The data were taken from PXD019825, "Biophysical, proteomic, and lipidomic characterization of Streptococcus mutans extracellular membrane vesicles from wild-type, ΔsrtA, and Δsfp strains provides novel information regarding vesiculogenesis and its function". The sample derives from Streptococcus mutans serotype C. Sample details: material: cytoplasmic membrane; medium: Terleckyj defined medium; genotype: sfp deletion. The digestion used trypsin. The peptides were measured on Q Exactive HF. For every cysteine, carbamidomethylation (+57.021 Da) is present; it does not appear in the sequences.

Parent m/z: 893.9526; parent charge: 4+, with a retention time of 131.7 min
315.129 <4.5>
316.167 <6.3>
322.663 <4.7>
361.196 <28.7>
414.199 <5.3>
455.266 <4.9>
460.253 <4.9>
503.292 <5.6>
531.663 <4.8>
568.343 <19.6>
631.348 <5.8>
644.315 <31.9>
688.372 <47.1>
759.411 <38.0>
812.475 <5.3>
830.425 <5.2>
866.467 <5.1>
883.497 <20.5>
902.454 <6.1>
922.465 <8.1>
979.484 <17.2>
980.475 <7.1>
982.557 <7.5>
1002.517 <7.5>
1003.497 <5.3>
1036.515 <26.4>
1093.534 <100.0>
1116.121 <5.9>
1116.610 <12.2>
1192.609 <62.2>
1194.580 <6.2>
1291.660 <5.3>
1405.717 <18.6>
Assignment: LVINQPFAVTSTEGSYDVFVNVVGGGYAGQSGAIR
Est. probability: 90%
Alternatives: none found
PTMs: none | Molecular formula: C160H246N42O51 | Calculated monoisotopic mass: 3571.7947 Da | Precursor mass error: -3.8 ppm | Bond coverage: 15 of 34 | From protein: Small ribosomal subunit protein uS9 (rpsI, Q8DW97) | Residues: 46-80 | Protein's organism: Streptococcus mutans
Peak annotations:
315.129 <4.5> <unknown>
316.167 <6.3> <unknown>
322.663 <4.7> <unknown>
361.196 <28.7> <unknown>
414.199 <5.3> <unknown>
455.266 <4.9> <unknown>
460.253 <4.9> <int VFVN>
503.292 <5.6> <y5>
531.663 <4.8> <unknown>
568.343 <19.6> <b5>
631.348 <5.8> <y6>
644.315 <31.9> <unknown>
688.372 <47.1> <y7>
759.411 <38.0> <y8>
812.475 <5.3> <b7>
830.425 <5.2> <unknown>
866.467 <5.1> <b8-NH3>
883.497 <20.5> <b8>
902.454 <6.1> <unknown>
922.465 <8.1> <y9>
979.484 <17.2> <y10>
980.475 <7.1> <unknown>
982.557 <7.5> <b9>
1002.517 <7.5> <unknown>
1003.497 <5.3> <unknown>
1036.515 <26.4> <y11>
1093.534 <100.0> <y12>
1116.121 <5.9> <unknown>
1116.610 <12.2> <unknown>
1192.609 <62.2> <y13>
1194.580 <6.2> <unknown>
1291.660 <5.3> <y14>
1405.717 <18.6> <y15>